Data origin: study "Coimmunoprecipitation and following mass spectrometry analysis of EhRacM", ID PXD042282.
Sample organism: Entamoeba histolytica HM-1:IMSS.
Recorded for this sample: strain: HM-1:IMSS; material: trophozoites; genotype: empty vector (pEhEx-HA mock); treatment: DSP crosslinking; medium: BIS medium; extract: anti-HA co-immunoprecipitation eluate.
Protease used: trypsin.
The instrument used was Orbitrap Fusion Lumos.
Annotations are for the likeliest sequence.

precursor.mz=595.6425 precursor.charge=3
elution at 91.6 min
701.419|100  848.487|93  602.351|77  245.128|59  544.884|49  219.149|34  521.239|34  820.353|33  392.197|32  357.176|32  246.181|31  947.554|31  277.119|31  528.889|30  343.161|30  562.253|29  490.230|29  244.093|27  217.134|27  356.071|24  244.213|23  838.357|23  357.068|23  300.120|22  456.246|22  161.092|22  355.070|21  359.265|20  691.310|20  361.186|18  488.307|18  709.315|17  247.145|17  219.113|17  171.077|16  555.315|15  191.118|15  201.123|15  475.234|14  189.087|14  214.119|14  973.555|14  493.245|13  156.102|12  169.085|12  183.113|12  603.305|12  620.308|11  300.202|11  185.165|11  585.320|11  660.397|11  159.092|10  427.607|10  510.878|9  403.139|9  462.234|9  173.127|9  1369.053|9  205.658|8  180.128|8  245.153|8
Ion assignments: y6 = 701.419; y7 = 848.487; y5 = 602.351; internal PF = 245.128; internal VF-CO = 219.149; internal EPFF = 521.239; b7-H2O = 820.353; internal PFF = 392.197; internal NEI = 357.176; y2 = 246.181; y8 = 947.554; internal FE = 277.119; internal VNE = 343.161; b5 = 562.253; internal FVNE = 490.230; internal NE = 244.093; internal PF-CO = 217.134; b7 = 838.357; b3-H2O = 300.120; internal VNEI = 456.246; a2 = 161.092; y3 = 359.265; b6-H2O = 691.310; internal FVN = 361.186; y4 = 488.307; b6 = 709.315; internal VF = 247.145; b2-H2O = 171.077; b2 = 189.087; internal VN = 214.119; internal PFFEV = 620.308; y5-NH3 = 585.320
Proposed peptide: TSEPFFEVFVNEIVK
ID confidence: very strong
Other candidates: none in contention
Modifications: none
Theoretical neutral mass: 1783.9033 Da
Share of listed intensity explained: 69%
Bonds covered: 10 of 14
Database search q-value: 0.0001
Order not fixed by the main ion series: T1-S2, E3-F5, V14-K15